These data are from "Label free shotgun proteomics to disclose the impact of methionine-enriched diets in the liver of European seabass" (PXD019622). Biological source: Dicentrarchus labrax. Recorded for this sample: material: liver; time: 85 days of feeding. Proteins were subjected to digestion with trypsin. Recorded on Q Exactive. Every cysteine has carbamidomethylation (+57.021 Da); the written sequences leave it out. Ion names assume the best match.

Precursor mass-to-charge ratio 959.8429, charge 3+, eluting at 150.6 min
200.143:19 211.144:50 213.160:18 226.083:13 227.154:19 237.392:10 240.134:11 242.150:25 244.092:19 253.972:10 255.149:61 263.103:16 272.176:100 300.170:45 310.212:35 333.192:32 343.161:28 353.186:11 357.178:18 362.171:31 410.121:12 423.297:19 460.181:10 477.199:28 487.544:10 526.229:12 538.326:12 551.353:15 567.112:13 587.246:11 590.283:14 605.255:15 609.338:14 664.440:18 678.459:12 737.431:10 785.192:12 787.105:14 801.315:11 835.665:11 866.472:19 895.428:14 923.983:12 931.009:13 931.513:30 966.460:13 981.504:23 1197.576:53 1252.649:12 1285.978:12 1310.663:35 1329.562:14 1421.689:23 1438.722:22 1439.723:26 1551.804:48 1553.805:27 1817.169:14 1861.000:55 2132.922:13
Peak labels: 333.192 is y2 +WK, 609.338 is y4 +YL, 737.431 is y5 +K, 866.472 is y6 +E, 981.504 is y7 +D, 1197.576 is y9 +TD, 1310.663 is y10 +L, 1438.722 is y11 +Q, 1551.804 is y12 +I, 1861.000 is y15 +PLV, 931.009 is y15++, 300.170 is b2 +WL, 590.283 is y9-H2O++, 1421.689 is y11-NH3, 526.229 is b4-NH3, 272.176 is a2, 310.212 is int PLV, 343.161 is int QDV, 357.178 is int LQD, 362.171 is int DVF, 423.297 is int IPLV, 477.199 is int DVFD, 551.353 is int PLVIQ, 664.440 is int PLVIQL, 1439.723 is y11 isotope
Suggested sequence: WLQDVFDIPLVIQLTDDEKYLWK
ID confidence: high, 99%
Close rivals: nothing close
Formula: C138H205N29O38; Calculated monoisotopic mass: 2876.5000 Da; Matched intensity: 56%; Cleavages seen: 11 of 22; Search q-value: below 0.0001; Species: Dicentrarchus labrax; Measured neutral mass: 2876.507 Da; Order taken from the database: W1-L2, Q3-I8, P9-V11, T15-D16, Y20-L21, W22-K23